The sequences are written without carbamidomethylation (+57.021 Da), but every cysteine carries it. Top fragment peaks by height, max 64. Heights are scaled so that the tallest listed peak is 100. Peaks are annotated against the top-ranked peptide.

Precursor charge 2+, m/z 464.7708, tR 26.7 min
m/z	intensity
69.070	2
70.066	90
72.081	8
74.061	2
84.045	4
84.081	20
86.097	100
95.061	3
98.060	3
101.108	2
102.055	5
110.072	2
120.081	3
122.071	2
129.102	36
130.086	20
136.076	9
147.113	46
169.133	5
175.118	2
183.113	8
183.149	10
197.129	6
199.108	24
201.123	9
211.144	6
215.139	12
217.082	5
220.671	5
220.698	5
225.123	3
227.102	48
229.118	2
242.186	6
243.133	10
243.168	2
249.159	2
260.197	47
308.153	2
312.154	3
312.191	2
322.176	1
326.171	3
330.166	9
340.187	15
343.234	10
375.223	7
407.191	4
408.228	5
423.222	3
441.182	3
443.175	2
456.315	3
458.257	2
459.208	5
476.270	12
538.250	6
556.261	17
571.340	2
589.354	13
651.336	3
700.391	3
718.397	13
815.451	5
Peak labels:
| m/z | ion |
|---|---|
| 70.066 | imm P |
| 74.061 | imm T |
| 84.045 | imm E-H2O |
| 84.081 | imm K-NH3 |
| 86.097 | imm L/I |
| 101.108 | imm K |
| 102.055 | imm E |
| 129.102 | y1-H2O+ |
| 130.086 | y1-NH3+ |
| 147.113 | y1+ |
| 183.149 | a2+ |
| 197.129 | internal IT-H2O |
| 199.108 | internal PE-CO |
| 201.123 | internal DL-CO |
| 211.144 | b2+ |
| 215.139 | internal IT |
| 217.082 | internal TD |
| 225.123 | internal EI-H2O |
| 227.102 | internal PE |
| 229.118 | internal DL |
| 242.186 | y2-H2O+ |
| 243.133 | internal EI |
| 243.168 | y2-NH3+ |
| 260.197 | y2+ |
| 312.154 | internal ITD-H2O |
| 312.191 | a3+ |
| 322.176 | b3-H2O+ |
| 330.166 | internal ITD |
| 340.187 | b3+ |
| 375.223 | y3+ |
| 408.228 | y7++ |
| 458.257 | y4-H2O+ |
| 459.208 | internal EITD |
| 476.270 | y4+ |
| 556.261 | internal PEITD |
| 571.340 | y5-H2O+ |
| 589.354 | y5+ |
| 651.336 | b6-H2O+ |
| 700.391 | y6-H2O+ |
| 718.397 | y6+ |
| 815.451 | y7+ |
Ranking:
- LPEITDLK (confident)
PTMs: none; Molecular formula: C42H73N9O14; Calculated mass: 927.5277 Da; Error: -0.7 ppm; Share of listed intensity explained: 87%; Bond coverage: 7 of 7; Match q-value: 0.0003

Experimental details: Proteins were subjected to digestion with trypsin. Setup: Q Exactive HF, HCD.